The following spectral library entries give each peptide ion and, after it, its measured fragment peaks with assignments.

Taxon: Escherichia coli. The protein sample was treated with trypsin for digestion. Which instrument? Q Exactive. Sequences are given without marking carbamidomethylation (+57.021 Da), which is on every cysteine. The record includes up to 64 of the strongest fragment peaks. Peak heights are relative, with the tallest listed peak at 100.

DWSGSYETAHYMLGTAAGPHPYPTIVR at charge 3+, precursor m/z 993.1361
productMz=110.072, I=65, assignment=immonium H; productMz=130.065, I=23; productMz=132.081, I=16; productMz=136.076, I=28, assignment=immonium Y
productMz=143.045, I=24; productMz=158.092, I=8, assignment=y1-NH3; productMz=159.092, I=16, assignment=immonium W; productMz=166.061, I=8
productMz=175.119, I=44, assignment=y1; productMz=187.087, I=21; productMz=207.124, I=9, assignment=int(PH-CO); productMz=209.103, I=12, assignment=int(AH)
productMz=210.973, I=28; productMz=223.108, I=10; productMz=233.128, I=8; productMz=235.119, I=20, assignment=int(PH)
productMz=256.108, I=10; productMz=257.160, I=7, assignment=y2-NH3; productMz=273.134, I=8, assignment=int(HY-CO); productMz=274.119, I=61, assignment=a2
productMz=274.130, I=10; productMz=284.103, I=17, assignment=b2-H2O; productMz=292.140, I=8, assignment=int(GPH); productMz=301.129, I=7, assignment=int(HY)
productMz=302.114, I=28, assignment=b2; productMz=310.151, I=11, assignment=int(TAH); productMz=389.146, I=7, assignment=b3; productMz=473.214, I=8, assignment=int(TAHY)
productMz=568.346, I=11, assignment=y5-NH3; productMz=585.372, I=29, assignment=y5; productMz=604.331, I=8, assignment=y11 2+; productMz=816.073, I=8
productMz=840.947, I=7, assignment=y16 2+; productMz=841.448, I=15; productMz=845.488, I=100, assignment=y7; productMz=858.403, I=8
productMz=864.760, I=8; productMz=866.932, I=7; productMz=893.100, I=20; productMz=922.480, I=22, assignment=y17 2+
productMz=954.794, I=8, assignment=y26 3+; productMz=955.463, I=16; productMz=982.550, I=7, assignment=y8; productMz=987.467, I=11, assignment=prec-NH3 3+
productMz=987.800, I=29, assignment=prec-NH3 3+ iso1; productMz=991.008, I=17, assignment=y18 2+; productMz=1026.525, I=9, assignment=y19 2+; productMz=1077.552, I=15
productMz=1079.597, I=14, assignment=y9; productMz=1107.452, I=7; productMz=1136.619, I=11, assignment=y10; productMz=1137.621, I=15, assignment=y10 iso1
productMz=1141.573, I=8, assignment=y21 2+; productMz=1142.073, I=15, assignment=y21 2+ iso1; productMz=1207.658, I=9, assignment=y11; productMz=1224.105, I=10
productMz=1278.691, I=11, assignment=y12; productMz=1295.629, I=11; productMz=1330.139, I=7, assignment=y25-NH3 2+; productMz=1338.646, I=8, assignment=y25 2+
productMz=1379.745, I=10, assignment=y13; productMz=1436.766, I=13, assignment=y14; productMz=1681.901, I=8; productMz=2080.583, I=7
P(correct): 0.99